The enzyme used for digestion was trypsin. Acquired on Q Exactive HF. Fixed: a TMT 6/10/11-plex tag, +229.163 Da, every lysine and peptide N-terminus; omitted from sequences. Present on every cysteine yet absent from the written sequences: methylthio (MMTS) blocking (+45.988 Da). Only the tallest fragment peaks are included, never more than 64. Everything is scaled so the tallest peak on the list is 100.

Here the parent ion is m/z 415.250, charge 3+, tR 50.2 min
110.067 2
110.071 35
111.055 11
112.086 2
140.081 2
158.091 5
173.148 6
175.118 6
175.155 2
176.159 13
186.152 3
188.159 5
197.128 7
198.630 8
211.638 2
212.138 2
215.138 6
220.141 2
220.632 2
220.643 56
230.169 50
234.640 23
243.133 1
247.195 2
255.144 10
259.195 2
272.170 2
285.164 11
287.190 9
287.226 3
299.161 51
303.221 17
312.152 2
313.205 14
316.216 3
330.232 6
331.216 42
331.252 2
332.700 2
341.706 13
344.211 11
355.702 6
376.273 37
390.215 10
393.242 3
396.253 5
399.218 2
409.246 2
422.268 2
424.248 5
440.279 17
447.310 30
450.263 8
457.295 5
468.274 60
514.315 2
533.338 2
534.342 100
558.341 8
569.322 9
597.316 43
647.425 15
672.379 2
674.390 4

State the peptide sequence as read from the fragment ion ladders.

Precursor m/z 415.250, charge 3+, neutral mass 1242.728 Da.

y ions in order from the C-terminus, measured from water plus a proton (19.018):
y1 376.273: +357.255 = K(+229.16)
y2 447.310: +71.037 = A
y3 534.342: +87.032 = S
y4 647.425: +113.083 = L/I
From the last y ion up to MH+: 596.31 = residues not identified by this step

For the b series, read from the N-terminus and start from a proton (1.007):
b1 331.216: +330.209 = T with the terminal +229.16
b2 468.274: +137.058 = H
b3 597.316: +129.042 = E

The peptide THEISAK is the match, with a theoretical mass of 1242.734 Da. Note that the steps do not separate L from I.

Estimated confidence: 0.99
Peak labels:
| m/z | ion |
|---|---|
| 110.07 | immonium H |
| 215.14 | int EI-CO |
| 230.17 | intact tag |
| 234.64 | b2^2+ |
| 243.13 | int EI |
| 299.16 | b3^2+ |
| 303.22 | a1 |
| 331.22 | b1 |
| 355.70 | b4^2+ |
| 376.27 | y1 |
| 390.22 | b5-H2O^2+ |
| 399.22 | b5^2+ |
| 409.25 | parent-H2O^3+ |
| 440.28 | a2 |
| 447.31 | y2 |
| 450.26 | b2-H2O |
| 468.27 | b2 |
| 534.34 | y3 |
| 569.32 | a3 |
| 597.32 | b3 |
| 647.43 | y4 |